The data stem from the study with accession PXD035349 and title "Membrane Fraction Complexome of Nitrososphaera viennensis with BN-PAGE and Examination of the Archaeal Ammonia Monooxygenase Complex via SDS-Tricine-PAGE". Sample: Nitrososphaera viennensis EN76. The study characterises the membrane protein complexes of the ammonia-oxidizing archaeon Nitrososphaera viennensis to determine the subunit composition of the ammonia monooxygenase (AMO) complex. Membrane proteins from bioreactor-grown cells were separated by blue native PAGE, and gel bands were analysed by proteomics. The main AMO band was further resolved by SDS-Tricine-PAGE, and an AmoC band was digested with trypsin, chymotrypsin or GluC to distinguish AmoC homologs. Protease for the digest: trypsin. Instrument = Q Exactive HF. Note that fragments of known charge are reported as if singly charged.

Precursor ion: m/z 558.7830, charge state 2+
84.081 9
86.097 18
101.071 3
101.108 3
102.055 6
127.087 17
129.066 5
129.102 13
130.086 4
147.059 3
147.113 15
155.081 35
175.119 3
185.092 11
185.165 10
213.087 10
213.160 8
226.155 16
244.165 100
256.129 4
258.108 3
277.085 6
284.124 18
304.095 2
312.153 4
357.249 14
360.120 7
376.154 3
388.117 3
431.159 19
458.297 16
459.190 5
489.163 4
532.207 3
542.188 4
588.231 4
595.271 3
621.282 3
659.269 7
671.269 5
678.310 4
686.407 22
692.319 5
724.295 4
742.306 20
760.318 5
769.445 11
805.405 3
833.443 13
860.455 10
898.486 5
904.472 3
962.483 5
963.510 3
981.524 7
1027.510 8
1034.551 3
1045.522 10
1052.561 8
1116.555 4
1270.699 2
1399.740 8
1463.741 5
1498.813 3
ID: (+26.02)-AGEM(+15.99)EVTLPK
Probability: 35%
Measured neutral mass: 1115.551 Da
Matched peaks:
84.081 9 "K-NH3 immonium"
86.097 18 "L/I immonium"
101.071 3 "n/a"
101.108 3 "K immonium"
102.055 6 "E immonium"
127.087 17 "a2+"
129.066 5 "n/a"
129.102 13 "y1-H2O+"
130.086 4 "y1-NH3+"
147.059 3 "n/a"
147.113 15 "y1+"
155.081 35 "b2+"
175.119 3 "n/a"
185.092 11 "n/a"
185.165 10 "n/a"
213.087 10 "n/a"
213.160 8 "n/a"
226.155 16 "y2-H2O+"
244.165 100 "y2+"
256.129 4 "a3+"
258.108 3 "n/a"
277.085 6 "int(EM(+15.99))"
284.124 18 "b3+"
304.095 2 "n/a"
312.153 4 "n/a"
357.249 14 "y3+"
360.120 7 "n/a"
376.154 3 "int(M(+15.99)EV)"
388.117 3 "n/a"
431.159 19 "b4+"
458.297 16 "y4+"
459.190 5 "n/a"
489.163 4 "n/a"
532.207 3 "n/a"
542.188 4 "b5-H2O+"
588.231 4 "n/a"
595.271 3 "b6-CH4SO+"
621.282 3 "n/a"
659.269 7 "b6+"
671.269 5 "n/a"
678.310 4 "n/a"
686.407 22 "y6+"
692.319 5 "n/a"
724.295 4 "n/a"
742.306 20 "b7-H2O+"
760.318 5 "b7+"
769.445 11 "y7-CH4SO+"
805.405 3 "n/a"
833.443 13 "y7+"
860.455 10 "n/a"
898.486 5 "y8-CH4SO+"
904.472 3 "n/a"
962.483 5 "y8+"
963.510 3 "n/a"
981.524 7 "n/a"
1027.510 8 "n/a"
1034.551 3 "n/a"
1045.522 10 "n/a"
1052.561 8 "n/a"
1116.555 4 "prec+"
1270.699 2 "n/a"
1399.740 8 "n/a"
1463.741 5 "n/a"
1498.813 3 "n/a"